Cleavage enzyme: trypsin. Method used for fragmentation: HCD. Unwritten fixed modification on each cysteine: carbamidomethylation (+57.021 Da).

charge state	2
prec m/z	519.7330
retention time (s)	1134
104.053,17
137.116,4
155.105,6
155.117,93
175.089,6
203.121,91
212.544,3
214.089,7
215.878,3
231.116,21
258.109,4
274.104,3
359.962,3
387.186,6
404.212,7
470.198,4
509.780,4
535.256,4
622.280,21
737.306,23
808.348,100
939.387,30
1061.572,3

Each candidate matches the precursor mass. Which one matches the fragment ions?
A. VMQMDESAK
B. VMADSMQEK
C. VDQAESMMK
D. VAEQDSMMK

Answer: B
Matched b and y fragment ions: 4 for A, 8 for B, 2 for C and 2 for D.

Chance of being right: 99%
Fragment annotation:
104.053 → immonium M
203.121 → a2
231.116 → b2
258.109 → internal-QE
274.104 → internal-ADS
387.186 → y3-NH3
404.212 → y3
470.198 → y8²⁺
535.256 → y4
622.280 → y5
737.306 → y6
808.348 → y7
939.387 → y8